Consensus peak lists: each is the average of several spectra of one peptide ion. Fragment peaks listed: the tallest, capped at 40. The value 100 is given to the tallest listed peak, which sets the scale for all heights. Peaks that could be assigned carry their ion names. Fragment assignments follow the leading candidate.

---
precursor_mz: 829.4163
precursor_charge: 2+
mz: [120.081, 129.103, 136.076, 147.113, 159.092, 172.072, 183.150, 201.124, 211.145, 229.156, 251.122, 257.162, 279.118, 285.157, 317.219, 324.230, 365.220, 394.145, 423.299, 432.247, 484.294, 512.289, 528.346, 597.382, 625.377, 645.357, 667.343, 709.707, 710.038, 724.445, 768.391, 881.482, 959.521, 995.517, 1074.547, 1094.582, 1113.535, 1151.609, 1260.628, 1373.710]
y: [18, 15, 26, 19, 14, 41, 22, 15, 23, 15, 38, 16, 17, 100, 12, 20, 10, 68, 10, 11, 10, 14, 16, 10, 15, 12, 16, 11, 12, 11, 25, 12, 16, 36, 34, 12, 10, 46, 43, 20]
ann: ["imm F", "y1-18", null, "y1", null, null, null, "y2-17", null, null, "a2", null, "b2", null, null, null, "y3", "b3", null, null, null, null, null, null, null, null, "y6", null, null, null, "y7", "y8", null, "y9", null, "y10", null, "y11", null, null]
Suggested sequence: MFDIGVNLTSSQFAK
Estimated confidence: 99%
Close rivals: nothing close
Theoretical neutral mass: 1656.8181 Da; Intensity explained: 39%; Cleavages seen: 10 of 14; Protein: 3'-5' ssDNA/RNA exonuclease TatD (tatD, P27859); Protein positions: 1-15; Protein's organism: Escherichia coli

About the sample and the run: The origin of the sample is Escherichia coli. Fragmented by HCD.